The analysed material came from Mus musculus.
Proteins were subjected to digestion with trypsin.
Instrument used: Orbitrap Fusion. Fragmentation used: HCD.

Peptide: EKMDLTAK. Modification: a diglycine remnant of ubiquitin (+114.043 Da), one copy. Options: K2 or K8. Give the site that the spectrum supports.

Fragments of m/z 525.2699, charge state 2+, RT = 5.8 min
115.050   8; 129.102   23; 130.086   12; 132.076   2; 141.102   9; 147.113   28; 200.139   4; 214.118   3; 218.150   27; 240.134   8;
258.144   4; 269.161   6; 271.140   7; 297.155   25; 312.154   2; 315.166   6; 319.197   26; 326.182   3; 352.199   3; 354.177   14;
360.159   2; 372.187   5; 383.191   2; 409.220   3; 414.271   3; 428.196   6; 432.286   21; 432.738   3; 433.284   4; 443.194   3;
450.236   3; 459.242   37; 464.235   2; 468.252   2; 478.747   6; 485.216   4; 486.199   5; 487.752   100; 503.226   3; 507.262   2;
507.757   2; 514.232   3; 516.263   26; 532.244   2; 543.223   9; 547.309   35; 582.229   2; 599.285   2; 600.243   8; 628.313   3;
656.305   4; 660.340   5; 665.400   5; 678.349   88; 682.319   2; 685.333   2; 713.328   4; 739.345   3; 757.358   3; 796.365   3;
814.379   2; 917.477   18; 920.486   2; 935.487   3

The ion evidence from y1 at 147.113, y5 at 547.309 and y6 at 678.349 matches a modified K2 and not a modification on K8. EK(gg)MDLTAK, with K2 as the site.

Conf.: very strong
Peak labels:
129.102: y1-H2O
130.086: y1-NH3
147.113: y1
200.139: y2-H2O
218.150: y2
319.197: y3
354.177: b2-H2O
360.159: int MDL
372.187: b2
414.271: y4-H2O
432.286: y4
485.216: b3-H2O
486.199: b3-NH3
503.226: b3
516.263: precursor-H2O(2+)
547.309: y5
600.243: b4-H2O
660.340: y6-H2O
678.349: y6
713.328: b5-H2O
814.379: b6-H2O
920.486: y7